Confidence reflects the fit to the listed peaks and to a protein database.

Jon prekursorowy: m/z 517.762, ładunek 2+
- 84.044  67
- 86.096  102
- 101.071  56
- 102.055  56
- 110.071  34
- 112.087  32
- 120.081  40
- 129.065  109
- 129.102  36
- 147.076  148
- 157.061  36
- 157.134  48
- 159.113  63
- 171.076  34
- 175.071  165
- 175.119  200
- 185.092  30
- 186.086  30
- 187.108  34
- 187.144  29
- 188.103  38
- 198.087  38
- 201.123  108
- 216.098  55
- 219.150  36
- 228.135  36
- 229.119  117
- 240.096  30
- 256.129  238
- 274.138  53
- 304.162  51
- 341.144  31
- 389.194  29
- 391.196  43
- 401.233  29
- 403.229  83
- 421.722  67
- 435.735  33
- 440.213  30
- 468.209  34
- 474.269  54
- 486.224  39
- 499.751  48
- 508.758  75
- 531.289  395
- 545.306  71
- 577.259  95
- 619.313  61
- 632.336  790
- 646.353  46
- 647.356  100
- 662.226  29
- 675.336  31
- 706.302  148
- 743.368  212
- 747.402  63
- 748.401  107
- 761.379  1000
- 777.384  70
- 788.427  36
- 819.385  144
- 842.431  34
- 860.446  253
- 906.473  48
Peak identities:
175.119	y1+
304.162	y2+
403.229	y3+
474.269	y4+
531.289	y5+
632.336	y6+
761.379	y7+
860.446	y8+
175.071	b2+
274.138	b3+
743.368	y7-H2O+
842.431	y8-H2O+
421.722	y8-H2O++
157.061	b2-H2O+
256.129	b3-H2O+
486.224	b5-H2O+
147.076	a2+
508.758	p-H2O++
101.071	int(GA-CO)
129.065	int(GA)
159.113	int(SV-CO)
187.108	int(SV)
201.123	int(VE-CO)
228.135	int(GAV)
229.119	int(VE)
84.044	immonium E-H2O
102.055	immonium E
112.087	immonium R-NH3
Likeliest peptide: SSVETGAVER [confident]
Mods: none; Molecular formula: C41H71N13O18; Monoisotopic mass: 1033.5040 Da; Taxon: Toxoplasma gondii

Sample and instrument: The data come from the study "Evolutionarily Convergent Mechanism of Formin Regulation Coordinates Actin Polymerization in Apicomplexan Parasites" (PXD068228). The sample was sourced from Toxoplasma gondii ME49. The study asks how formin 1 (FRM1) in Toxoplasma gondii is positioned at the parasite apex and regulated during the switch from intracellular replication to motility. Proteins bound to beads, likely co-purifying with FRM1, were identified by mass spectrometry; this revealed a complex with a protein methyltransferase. Conditions of this sample: strain: ME49; extract: in-gel tryptic digest. Cleaved with trypsin. Instrument | Orbitrap Eclipse.